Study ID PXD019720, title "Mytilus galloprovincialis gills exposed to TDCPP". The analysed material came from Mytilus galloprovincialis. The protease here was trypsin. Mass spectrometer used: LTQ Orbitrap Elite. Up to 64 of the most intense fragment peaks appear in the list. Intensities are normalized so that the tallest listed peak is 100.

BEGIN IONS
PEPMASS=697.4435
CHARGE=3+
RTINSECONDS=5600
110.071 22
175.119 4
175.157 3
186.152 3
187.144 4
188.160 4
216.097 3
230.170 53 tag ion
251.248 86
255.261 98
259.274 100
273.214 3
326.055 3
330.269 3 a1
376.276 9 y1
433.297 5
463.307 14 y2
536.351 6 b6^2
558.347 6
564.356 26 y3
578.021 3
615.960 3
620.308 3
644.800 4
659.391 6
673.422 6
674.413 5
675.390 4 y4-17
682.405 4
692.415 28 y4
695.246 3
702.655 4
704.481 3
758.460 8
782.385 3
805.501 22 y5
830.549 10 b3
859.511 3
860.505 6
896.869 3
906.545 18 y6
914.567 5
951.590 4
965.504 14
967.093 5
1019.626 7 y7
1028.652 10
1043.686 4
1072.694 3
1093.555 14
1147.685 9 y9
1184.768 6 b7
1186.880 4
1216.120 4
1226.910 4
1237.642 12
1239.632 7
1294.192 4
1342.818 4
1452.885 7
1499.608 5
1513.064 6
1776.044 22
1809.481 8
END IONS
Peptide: (tmt)-KK(tmt)DLGALTLQTSK(tmt)
Match confidence: 0.75
Other contenders: K(tmt)K(tmt)DLGALTLQTSK(tmt) [0.25]
Localization is not certain.
Source protein: Profilin (MGAL_10B041021, A0A8B6FT25) | Organism: Mytilus galloprovincialis | Observed mass: 2089.309 Da